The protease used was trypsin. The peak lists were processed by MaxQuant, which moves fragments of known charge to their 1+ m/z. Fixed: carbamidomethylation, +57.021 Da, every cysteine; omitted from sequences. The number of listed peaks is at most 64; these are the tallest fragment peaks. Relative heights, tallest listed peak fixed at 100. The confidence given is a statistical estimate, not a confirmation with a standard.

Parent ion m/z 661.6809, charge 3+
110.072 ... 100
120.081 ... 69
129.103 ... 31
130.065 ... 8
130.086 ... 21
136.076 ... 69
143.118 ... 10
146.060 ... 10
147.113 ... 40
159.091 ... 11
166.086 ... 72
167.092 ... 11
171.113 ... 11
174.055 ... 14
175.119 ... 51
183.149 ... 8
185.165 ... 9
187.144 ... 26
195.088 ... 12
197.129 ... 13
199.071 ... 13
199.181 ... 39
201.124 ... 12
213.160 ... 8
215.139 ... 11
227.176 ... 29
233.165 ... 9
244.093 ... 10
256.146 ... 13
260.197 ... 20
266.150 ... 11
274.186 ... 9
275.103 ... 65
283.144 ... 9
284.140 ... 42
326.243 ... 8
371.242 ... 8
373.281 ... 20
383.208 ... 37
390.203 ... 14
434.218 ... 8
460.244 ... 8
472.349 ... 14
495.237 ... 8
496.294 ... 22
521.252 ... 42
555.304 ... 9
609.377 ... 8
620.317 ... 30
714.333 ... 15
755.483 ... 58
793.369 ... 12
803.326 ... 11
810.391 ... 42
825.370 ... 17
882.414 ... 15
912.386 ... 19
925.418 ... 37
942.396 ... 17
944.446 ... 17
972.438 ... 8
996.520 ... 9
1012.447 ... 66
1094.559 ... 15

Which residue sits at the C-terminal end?
K = lysine.

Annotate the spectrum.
{"110.07": "Imm-H", "120.08": "Imm-F", "129.10": "y1-18", "130.09": "y1-17", "143.12": "a2", "147.11": "y1", "159.09": "Imm-W", "171.11": "b2", "187.14": "y3^2", "260.20": "y2", "326.24": "int. VLL", "373.28": "y3", "383.21": "int. PWV", "472.35": "y4", "496.29": "int. PWVL", "609.38": "int. PWVLL", "755.48": "y6", "825.37": "b7", "944.45": "a8", "972.44": "b8"}

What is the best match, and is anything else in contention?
{"LGNQHM(ox)QFQQPWVLLK": "99%"}

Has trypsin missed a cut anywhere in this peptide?
No, none.

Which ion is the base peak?
What appears at m/z 110.072 is Imm-H, namely the immonium ion of histidine.